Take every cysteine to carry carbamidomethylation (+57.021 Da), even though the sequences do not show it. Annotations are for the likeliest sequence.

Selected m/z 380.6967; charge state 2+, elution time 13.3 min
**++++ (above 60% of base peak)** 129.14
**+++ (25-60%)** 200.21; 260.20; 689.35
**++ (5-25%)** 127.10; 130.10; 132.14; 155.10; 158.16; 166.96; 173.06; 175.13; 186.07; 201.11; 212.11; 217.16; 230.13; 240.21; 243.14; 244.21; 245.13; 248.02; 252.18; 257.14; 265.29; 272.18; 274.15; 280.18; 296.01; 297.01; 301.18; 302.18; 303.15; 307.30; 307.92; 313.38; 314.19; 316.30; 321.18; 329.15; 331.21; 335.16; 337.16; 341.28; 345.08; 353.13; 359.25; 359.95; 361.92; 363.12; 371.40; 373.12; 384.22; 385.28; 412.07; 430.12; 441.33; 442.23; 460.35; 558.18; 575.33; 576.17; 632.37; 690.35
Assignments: 129.14 -> b2, 260.20 -> y2, 689.35 -> y7, 331.21 -> y3, 632.37 -> y6, 460.35 -> y4, 430.12 -> b5, 442.23 -> y4-H2O, 301.18 -> b4, 412.07 -> b5-H2O, 690.35 -> y7 13C, 186.07 -> b3, 132.14 -> y1, 243.14 -> y2-NH3, 575.33 -> y5, 314.19 -> y3-NH3, 158.16 -> a3
Top candidate: AGGDEAKL (firm)
Chemical formula: C31H53N9O13 | Calculated mass: 759.3763 Da | Precursor mass error: +3.4 ppm | Precursor neutral mass: 759.379 Da | Cleavage: one end was not made by the enzyme

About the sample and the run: Sample organism: Sus scrofa domesticus. The sample: strain: Duroc; material: seminal plasma extracellular vesicles; method: nano-LC C18, Orbitrap Fusion Lumos, positive mode, data-dependent acquisition. Protease used: trypsin. Fragmentation was done with HCD. The fragment scans are low resolution (about ±0.5 m/z).